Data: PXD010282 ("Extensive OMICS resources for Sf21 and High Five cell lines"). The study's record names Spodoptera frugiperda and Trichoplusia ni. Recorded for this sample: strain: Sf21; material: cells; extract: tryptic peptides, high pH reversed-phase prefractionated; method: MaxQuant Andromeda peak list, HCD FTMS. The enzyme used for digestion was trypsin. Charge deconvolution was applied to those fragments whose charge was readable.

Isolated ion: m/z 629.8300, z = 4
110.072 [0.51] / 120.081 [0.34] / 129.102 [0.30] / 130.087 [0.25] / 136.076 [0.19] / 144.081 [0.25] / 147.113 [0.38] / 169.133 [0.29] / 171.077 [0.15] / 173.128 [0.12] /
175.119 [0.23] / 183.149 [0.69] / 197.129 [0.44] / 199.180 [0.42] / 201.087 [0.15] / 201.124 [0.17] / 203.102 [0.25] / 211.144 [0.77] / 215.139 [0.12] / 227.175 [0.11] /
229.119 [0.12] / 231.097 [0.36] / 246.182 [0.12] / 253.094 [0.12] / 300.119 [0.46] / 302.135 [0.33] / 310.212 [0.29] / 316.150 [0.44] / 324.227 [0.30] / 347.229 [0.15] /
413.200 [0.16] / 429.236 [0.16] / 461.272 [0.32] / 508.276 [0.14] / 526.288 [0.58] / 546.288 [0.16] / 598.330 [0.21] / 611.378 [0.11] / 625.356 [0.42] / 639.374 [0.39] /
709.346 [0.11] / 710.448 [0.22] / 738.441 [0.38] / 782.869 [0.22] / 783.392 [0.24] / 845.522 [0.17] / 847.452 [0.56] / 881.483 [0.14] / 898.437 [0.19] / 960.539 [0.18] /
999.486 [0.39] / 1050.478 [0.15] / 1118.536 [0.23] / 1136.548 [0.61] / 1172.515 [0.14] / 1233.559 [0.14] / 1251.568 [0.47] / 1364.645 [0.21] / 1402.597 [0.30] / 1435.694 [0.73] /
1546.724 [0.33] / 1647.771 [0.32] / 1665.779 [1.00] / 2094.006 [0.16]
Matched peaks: y1 147.113 | y2 246.182 | y3 347.229 | y4 461.272 | y5 598.330 | y8 898.437 | y9 999.486 | y10 1136.548 | y11 1251.568 | y12 1364.645 | y13 1435.694 | y14^2 782.869 | y15 1665.779 | y19 2094.006 | b2 197.129 | b3 310.212 | b6 625.356 | b7 738.441 | y1-H2O 129.102 | y1-NH3 130.087 | y10-H2O 1118.536 | y11-H2O 1233.559 | y13-H2O^2 709.346 | y14-H2O 1546.724 | y15-H2O 1647.771 | a2 169.133 | a7 710.448 | int. IS-CO 173.128 | int. PL-CO 183.149 | int. LI-CO 199.180 | int. EA 201.087 | int. IS 201.124 | int. TE-CO 203.102 | int. PL 211.144 | int. IT 215.139 | int. LI 227.175 | int. DL 229.119 | int. TE 231.097 | int. DH 253.094 | int. TEA 302.135 | int. ISD 316.150 | int. PLI 324.227 | int. LISD 429.236 | int. PLISD 526.288 | int. PLISDL 639.374 | imm. H 110.072
Sequence: VPLISDLITEALDHTDNAHNTVK (firm, 99%)
Modified residues: none | Mass error: -0.4 ppm | Share of listed intensity explained: 79% | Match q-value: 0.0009 | Stretches of unproven order: V1-P2, S5-D6, D16-A18